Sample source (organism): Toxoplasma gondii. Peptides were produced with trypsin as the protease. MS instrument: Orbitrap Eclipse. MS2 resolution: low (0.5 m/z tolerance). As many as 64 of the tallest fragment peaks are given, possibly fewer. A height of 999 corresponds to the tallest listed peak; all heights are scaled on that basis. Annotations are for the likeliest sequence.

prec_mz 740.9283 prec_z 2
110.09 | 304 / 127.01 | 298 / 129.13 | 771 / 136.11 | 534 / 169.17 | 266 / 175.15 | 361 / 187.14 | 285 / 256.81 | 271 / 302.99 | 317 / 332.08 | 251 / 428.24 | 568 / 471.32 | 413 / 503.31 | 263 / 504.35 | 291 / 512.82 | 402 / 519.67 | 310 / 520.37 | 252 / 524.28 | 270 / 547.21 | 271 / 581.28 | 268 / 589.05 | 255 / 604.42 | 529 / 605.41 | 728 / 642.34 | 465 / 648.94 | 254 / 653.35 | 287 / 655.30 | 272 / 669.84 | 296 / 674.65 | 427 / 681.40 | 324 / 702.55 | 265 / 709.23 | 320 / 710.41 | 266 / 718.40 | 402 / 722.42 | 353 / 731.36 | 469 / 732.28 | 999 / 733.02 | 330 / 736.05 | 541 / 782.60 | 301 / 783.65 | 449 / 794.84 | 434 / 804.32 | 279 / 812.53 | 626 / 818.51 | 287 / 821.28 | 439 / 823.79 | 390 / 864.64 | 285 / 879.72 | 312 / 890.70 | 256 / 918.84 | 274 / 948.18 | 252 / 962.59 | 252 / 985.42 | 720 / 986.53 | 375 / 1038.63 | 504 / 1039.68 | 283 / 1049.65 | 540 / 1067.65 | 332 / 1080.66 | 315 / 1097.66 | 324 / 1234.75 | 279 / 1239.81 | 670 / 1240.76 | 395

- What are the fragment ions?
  {"prec-H2O++": 732.28, "y12": 1239.81, "y8": 812.53, "y4": 428.24, "y10": 1038.63, "y6": 642.34, "y9++": 471.32, "y12 13C": 1240.76, "y1": 175.15, "y10 13C": 1039.68, "y5-NH3": 524.28}

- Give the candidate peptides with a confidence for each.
  KINSPEGLTIPGVR (very high, 99%)

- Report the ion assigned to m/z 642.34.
  mz=642.34; ion=y6; description=the last 6 residues (TIPGVR), charge 1+

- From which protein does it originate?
  Rhoptry neck protein RON8 (RON8, S8F1T4), residues 2140 to 2153.